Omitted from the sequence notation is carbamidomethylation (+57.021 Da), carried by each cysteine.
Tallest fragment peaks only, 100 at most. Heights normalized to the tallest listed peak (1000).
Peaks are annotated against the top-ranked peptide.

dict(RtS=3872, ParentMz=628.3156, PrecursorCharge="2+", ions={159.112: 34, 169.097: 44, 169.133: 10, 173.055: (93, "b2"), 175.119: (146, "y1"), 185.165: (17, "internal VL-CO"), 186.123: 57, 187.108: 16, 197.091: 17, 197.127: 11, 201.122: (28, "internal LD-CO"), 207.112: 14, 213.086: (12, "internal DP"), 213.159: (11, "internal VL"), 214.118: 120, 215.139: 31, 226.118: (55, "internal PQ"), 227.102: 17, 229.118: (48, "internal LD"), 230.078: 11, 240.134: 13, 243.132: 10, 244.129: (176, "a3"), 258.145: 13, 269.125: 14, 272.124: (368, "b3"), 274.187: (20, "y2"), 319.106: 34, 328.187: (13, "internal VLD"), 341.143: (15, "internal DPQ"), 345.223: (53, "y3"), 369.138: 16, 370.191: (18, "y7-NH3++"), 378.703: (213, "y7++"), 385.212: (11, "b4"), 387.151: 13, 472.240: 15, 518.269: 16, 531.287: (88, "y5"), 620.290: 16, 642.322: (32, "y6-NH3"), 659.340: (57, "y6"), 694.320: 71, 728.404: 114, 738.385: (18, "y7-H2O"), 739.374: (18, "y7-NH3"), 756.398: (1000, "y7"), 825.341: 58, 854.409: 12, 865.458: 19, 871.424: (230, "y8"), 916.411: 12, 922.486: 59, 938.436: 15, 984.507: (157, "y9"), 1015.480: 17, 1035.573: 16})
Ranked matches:
#1 N(deam)GVLDPQGEAVR: 98%
Molecular formula: C52H86N16O20
Precursor mass error: -3.0 ppm
Bond coverage: 9 of 11
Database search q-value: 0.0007
Organism: Ruegeria pomeroyi
Neutral mass: 1254.617 Da

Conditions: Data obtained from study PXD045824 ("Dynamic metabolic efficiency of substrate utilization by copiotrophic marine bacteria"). The study's record names Alteromonas macleodii and Ruegeria pomeroyi DSS-3. Digestion enzyme: trypsin. Acquired on Orbitrap Fusion.